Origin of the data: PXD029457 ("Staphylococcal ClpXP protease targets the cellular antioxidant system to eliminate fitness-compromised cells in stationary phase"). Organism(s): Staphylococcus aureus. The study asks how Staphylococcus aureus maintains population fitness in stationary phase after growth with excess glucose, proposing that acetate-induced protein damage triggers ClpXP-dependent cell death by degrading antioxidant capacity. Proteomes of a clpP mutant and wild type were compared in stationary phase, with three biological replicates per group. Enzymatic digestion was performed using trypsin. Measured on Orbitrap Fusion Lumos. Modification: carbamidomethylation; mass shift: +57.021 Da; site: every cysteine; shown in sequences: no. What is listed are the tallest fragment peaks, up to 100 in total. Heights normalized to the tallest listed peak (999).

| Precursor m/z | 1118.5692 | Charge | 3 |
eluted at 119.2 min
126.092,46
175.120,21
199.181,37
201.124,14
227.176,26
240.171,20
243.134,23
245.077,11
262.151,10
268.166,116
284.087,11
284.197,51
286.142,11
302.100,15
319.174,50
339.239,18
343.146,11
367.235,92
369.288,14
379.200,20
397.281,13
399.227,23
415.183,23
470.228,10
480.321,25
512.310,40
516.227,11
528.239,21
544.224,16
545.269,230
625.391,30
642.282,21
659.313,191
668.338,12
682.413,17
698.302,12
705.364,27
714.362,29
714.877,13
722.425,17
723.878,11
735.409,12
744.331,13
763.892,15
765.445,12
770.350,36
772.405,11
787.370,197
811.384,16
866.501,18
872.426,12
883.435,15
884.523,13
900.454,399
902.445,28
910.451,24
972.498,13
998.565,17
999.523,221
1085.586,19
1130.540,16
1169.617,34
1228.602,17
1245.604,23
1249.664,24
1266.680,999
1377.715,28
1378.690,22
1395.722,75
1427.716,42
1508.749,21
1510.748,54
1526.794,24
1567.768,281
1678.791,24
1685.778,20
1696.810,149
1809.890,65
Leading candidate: IIGIDLGTTNSCVTVLEGDEPK(+42.01)VIQNPEGSR
Estimated probability: 90%
Chemical formula: C142H237N39O52S
Calculated mass: 3352.6821 Da
Matched intensity: 91%
Bonds covered: 24 of 30
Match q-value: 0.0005
Annotation:
Imm-K(ac)-NH3	126.09
y1+	175.12
a2+	199.18
int(VT)	201.12
b2+	227.18
int(PK(+42.01)-CO)	240.17
int(LE)	243.13
int(DE)	245.08
y2+	262.15
int(PK(+42.01))	268.17
int(EGD-H2O)	284.09
b3+	284.20
int(GID)	286.14
int(EGD)	302.10
y3+	319.17
int(PK(+42.01)V)	367.24
a4+	369.29
b4+	397.28
int(IGID)	399.23
int(LEGD)	415.18
int(PK(+42.01)VI)	480.32
b5+	512.31
y5-NH3+	528.24
y5+	545.27
b6+	625.39
y6-NH3+	642.28
y6+	659.31
b7+	682.41
int(PK(+42.01)VIQN)	722.43
b8-H2O+	765.45
y7-NH3+	770.35
y7+	787.37
b9-H2O+	866.50
y8-NH3+	883.44
y8+	900.45
b10+	998.57
y9+	999.52
b11+	1085.59
y10+	1169.62
b12-NH3+	1228.60
b12+	1245.60
y11-NH3+	1249.66
y11+	1266.68
y12-H2O+	1377.72
y12-NH3+	1378.69
y12+	1395.72
b14-H2O+	1427.72
y13+	1510.75
b15-H2O+	1526.79
y14+	1567.77
y15-H2O+	1678.79
y15+	1696.81
y16+	1809.89